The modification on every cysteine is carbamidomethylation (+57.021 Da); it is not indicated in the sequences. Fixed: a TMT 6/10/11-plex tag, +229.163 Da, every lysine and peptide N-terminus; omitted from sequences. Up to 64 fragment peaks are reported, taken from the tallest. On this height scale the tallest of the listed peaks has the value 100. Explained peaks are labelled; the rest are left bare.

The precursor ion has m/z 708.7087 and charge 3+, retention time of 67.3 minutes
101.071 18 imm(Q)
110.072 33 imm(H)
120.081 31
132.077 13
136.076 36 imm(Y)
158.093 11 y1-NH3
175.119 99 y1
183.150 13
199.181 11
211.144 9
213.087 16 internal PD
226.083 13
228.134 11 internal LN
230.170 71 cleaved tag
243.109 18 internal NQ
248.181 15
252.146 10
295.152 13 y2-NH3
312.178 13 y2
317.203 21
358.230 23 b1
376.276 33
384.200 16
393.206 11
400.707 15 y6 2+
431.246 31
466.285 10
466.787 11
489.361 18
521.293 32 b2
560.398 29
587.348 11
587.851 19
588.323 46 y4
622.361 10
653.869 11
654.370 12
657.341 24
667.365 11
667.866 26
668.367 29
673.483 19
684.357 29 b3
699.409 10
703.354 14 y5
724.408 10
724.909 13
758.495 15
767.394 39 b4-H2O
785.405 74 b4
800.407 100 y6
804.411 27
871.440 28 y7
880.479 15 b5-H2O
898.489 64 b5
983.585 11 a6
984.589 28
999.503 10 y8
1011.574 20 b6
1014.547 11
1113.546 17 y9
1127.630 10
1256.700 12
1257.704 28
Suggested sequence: QYYTLLNQAPDYLHR
Probability: 99%
Other possibilities: -
Mods: only the fixed ones; Formula: C95[13C]4H147N24[15N]O27; Monoisotopic mass: 2123.1003 Da; Matched intensity: 58%; Cleavages seen: 13 of 14; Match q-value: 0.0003; Taxon: Oreochromis niloticus; Measured neutral mass: 2123.104 Da; Residues whose order the peaks leave open: Y12-L13
Probably co-isolated: SNPEFPILIR [z=2] - b2 (431.246) | b4 (657.341) | y6 (758.495) | b5 (804.411) | y8 (984.589) | b7 (1014.547) | b8 (1127.630)

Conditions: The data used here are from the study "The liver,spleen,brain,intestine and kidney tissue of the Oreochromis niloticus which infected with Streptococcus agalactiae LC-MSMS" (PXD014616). Sample origin: Oreochromis niloticus niloticus. Sample conditions: fraction: 5. The digestion used trypsin. Peptides were fragmented with HCD and the spectra were recorded on Q Exactive.